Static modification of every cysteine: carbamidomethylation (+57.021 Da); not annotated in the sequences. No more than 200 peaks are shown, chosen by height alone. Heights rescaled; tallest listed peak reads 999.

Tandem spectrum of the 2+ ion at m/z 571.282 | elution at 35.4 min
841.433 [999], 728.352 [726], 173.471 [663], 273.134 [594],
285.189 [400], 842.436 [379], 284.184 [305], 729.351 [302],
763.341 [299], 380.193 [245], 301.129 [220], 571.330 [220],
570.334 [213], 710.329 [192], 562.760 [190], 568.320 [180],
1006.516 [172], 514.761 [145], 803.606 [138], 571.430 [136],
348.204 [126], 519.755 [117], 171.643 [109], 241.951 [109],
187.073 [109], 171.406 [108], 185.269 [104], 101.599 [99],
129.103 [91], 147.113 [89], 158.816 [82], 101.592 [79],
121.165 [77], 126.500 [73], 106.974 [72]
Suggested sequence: NWICNAVHK 99%
PTMs: only the fixed ones; Intensity explained: 44%; Protein match: Ribosomal protein L15 (rpl15a, B6K5E4); Taxon: Schizosaccharomyces japonicus; Observed mass: 1140.549 Da
Peak annotations: y1-H2O 129.103 | y1 147.113 | a2 273.134 | b2 301.129 | y5 568.320 | y6 728.352 | y6 isotope 729.351 | y7 841.433 | y7 isotope 842.436

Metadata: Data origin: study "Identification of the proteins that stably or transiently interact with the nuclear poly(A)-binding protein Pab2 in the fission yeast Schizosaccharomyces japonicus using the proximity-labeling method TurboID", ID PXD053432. In terms of species, the sample is from Schizosaccharomyces japonicus. The sample: material: vegetative cells; genotype: parental strain (untagged); treatment: no bait (parental control); extract: streptavidin enrichment of biotinylated proteins. enzyme=trypsin. Recorded with HCD fragmentation (instrument: Orbitrap Fusion).